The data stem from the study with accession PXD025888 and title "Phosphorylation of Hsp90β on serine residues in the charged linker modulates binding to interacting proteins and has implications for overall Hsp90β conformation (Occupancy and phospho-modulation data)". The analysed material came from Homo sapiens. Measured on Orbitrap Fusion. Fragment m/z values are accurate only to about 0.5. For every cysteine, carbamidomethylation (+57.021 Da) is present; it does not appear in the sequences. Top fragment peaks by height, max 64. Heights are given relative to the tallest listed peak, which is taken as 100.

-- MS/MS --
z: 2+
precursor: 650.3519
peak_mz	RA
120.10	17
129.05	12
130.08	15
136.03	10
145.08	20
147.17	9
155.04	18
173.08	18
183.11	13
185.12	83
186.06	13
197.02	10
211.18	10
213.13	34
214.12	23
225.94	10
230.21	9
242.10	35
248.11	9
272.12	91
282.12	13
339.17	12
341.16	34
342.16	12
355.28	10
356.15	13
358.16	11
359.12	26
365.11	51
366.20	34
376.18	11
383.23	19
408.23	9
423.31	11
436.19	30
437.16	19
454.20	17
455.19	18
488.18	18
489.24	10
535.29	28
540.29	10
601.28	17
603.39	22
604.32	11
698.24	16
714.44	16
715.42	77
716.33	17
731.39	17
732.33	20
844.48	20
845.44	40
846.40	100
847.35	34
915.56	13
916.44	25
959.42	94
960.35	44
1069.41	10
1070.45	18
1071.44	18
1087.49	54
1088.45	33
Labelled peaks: [(272.12, "y2"), (488.18, "y4"), (601.28, "y5"), (715.42, "y6"), (358.16, "y6^2"), (846.40, "y7"), (959.42, "y8"), (1087.49, "y9"), (213.13, "b2"), (341.16, "b3"), (454.20, "b4"), (1070.45, "y9-NH3"), (436.19, "b4-H2O"), (185.12, "y1 or a2"), (716.33, "y6 isotope"), (847.35, "y7 isotope"), (960.35, "y8 isotope"), (1088.45, "y9 isotope")]
Peptide call: VLQLMNLTDSR(+10), probability 99%
Precursor mass error: +0.0 ppm; Share of listed intensity explained: 51%; Stretches of unproven order: V1-L2, T8-D9, S10-R11